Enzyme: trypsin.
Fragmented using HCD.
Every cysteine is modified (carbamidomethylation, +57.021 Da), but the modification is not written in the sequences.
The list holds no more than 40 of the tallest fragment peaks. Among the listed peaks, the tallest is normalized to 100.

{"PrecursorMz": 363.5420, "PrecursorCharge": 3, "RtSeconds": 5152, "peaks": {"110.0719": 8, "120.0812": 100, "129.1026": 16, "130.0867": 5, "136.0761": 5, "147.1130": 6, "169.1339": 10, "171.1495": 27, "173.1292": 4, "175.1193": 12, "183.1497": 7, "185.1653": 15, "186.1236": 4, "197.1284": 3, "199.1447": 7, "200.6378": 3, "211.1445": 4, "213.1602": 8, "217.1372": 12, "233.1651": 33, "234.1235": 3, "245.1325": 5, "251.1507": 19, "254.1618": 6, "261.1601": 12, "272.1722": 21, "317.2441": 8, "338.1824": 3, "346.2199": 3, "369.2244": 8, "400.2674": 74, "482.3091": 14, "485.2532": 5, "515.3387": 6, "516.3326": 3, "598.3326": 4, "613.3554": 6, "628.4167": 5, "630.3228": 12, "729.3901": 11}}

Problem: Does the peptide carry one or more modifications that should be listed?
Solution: No modifications to list.

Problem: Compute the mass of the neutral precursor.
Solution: The calculation (m/z − 1.00728) × 3 returns 1087.604 Da.

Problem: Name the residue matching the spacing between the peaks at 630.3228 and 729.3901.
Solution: The distance between the peaks is 99.0673, which fits the residue mass of valine (V), 99.0684.

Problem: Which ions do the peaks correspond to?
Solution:
120.0812,imm(F)
129.1026,y1-H2O
130.0867,y1-NH3
147.1130,y1
171.1495,int. VV-CO
185.1653,int. LV-CO
199.1447,int. VV
200.6378,y3(2+)
213.1602,int. LV
233.1651,a2
254.1618,int. PR
261.1601,b2
400.2674,y3
630.3228,y5
729.3901,y6

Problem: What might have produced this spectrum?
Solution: FLVVDDPRK 98%

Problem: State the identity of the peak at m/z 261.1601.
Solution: The signal at m/z 261.1601 corresponds to b2, namely the first 2 residues (FL), charge 1+.

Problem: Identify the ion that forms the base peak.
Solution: The peak at m/z 120.0812 is assigned to imm(F), which represents the immonium ion of phenylalanine.

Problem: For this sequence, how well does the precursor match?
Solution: Calculated m/z: 363.5415; error: +1.4 ppm.